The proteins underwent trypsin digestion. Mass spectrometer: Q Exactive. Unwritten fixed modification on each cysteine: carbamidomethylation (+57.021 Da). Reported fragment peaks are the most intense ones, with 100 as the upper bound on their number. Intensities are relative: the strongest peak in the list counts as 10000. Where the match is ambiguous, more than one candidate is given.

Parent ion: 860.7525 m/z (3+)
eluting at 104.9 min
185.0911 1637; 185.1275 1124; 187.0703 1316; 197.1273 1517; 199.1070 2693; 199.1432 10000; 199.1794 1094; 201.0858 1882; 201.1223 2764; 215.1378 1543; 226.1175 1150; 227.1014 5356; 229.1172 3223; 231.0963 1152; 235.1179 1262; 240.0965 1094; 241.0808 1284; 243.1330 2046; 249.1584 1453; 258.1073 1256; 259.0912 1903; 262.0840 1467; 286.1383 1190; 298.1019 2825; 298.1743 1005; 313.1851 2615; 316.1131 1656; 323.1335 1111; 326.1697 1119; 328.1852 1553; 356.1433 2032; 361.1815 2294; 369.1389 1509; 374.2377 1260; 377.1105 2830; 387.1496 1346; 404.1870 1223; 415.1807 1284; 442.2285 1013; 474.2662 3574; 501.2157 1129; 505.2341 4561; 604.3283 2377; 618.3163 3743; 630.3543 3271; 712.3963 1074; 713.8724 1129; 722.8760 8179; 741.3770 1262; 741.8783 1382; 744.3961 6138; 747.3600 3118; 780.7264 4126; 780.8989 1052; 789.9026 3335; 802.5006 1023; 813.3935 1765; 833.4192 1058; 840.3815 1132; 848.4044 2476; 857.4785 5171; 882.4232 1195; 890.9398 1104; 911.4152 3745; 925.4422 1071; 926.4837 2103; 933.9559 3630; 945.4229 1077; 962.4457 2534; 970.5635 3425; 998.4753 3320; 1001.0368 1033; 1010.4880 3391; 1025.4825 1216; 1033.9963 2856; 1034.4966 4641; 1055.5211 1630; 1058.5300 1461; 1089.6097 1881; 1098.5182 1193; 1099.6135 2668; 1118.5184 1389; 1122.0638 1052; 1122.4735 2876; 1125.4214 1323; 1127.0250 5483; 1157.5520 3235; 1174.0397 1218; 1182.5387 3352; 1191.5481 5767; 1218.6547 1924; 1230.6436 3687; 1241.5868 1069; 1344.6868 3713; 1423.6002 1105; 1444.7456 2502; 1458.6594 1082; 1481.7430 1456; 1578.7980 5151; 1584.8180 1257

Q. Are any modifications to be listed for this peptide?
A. No, none to report.

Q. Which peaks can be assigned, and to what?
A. 361.1815 (y3 +GER), 474.2662 (y4 +L), 630.3543 (y6 +GV), 744.3961 (y7 +N), 857.4785 (y8 +L), 970.5635 (y9 +I), 1099.6135 (y10 +E), 1230.6436 (y11 +M), 1344.6868 (y12 +N), 1481.7430 (y13 +H), 741.3770 (y13^2+), 1578.7980 (y14 +P), 789.9026 (y14^2+), 833.4192 (y15^2+ +S), 933.9559 (y17^2+ +SN), 998.4753 (y18^2+ +E), 1033.9963 (y19^2+ +A), 1098.5182 (y20^2+ +E), 1127.0250 (y21^2+ +G), 1191.5481 (y22^2+ +E), 199.1432 (b2 +VV), 328.1852 (b3 +E), 780.8989 (y14-H2O^2+), 925.4422 (y17-NH3^2+), 1025.4825 (y19-NH3^2+), 1118.5184 (y21-NH3^2+), 1182.5387 (y22-H2O^2+), 240.0965 (int. GEA-H2O), 258.1073 (int. GEA), 286.1383 (int. VEG), 298.1019 (int. EGE-H2O), 316.1131 (int. EGE), 387.1496 (int. EGEA), 415.1807 (int. VEGE), 741.8783 (y13^2+ iso1), 1034.4966 (y19^2+ iso1)

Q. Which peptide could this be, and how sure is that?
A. VVEGEAESNSPHNMEILNGVLGER
Certainty: confident
Runners-up: none found

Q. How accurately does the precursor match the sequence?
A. With a calculated m/z of 860.7501, the error comes to +2.7 ppm.

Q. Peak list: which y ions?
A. y3, y4, y6, y7, y8, y9, y10, y11, y12, y13, y14, y15, y17, y18, y19, y20, y21 and y22.

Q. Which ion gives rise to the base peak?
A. m/z 199.1432, ion b2, the first 2 residues (VV), charge 1+.

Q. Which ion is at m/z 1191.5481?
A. That peak, m/z 1191.5481, is y22^2+: the last 22 residues (EGEAESNSPHNMEILNGVLGER), charge 2+.